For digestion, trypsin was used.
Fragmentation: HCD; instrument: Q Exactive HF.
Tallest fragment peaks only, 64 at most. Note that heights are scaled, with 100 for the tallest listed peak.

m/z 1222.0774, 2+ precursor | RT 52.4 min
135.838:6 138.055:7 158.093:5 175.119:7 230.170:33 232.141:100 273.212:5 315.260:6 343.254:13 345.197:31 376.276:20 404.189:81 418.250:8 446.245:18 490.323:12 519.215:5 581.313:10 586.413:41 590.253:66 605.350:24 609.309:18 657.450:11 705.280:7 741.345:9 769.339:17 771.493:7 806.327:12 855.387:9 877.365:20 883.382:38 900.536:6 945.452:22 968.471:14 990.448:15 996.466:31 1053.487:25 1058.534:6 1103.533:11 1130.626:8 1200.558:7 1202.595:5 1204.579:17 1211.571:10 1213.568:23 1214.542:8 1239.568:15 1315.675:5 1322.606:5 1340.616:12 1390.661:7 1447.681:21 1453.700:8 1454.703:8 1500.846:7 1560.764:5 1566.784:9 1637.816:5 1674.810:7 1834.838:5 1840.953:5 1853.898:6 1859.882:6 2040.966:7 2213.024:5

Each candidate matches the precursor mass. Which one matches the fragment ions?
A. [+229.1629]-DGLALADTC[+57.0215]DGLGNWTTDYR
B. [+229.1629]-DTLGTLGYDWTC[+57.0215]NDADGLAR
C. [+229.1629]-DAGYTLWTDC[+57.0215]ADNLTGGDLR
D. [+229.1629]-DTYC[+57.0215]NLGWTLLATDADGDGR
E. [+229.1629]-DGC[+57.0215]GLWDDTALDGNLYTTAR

D. b and y ions matched to peaks: 2 for A, 3 for B, 2 for C, 29 for D and 2 for E.

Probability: 99%
Explained peaks: 158.093 y1-17, 175.119 y1, 230.170 tag ion, 232.141 y2, 345.197 b1, 404.189 y4, 418.250 a2, 446.245 b2, 519.215 y5, 581.313 a3, 590.253 y6, 609.309 b3, 705.280 y7, 741.345 a4, 769.339 b4, 806.327 y8, 855.387 a5, 877.365 y9, 883.382 b5, 968.471 a6, 990.448 y10, 996.466 b6, 1053.487 b7, 1103.533 y11, 1204.579 y12, 1211.571 a8, 1213.568 parent-17^2+, 1239.568 b8, 1322.606 b9-18, 1340.616 b9, 1390.661 y13, 1447.681 y14, 1453.700 b10, 1454.703 b10 13C, 1560.764 y15, 1566.784 b11, 1637.816 b12, 1674.810 y16, 1834.838 y17, 1853.898 b14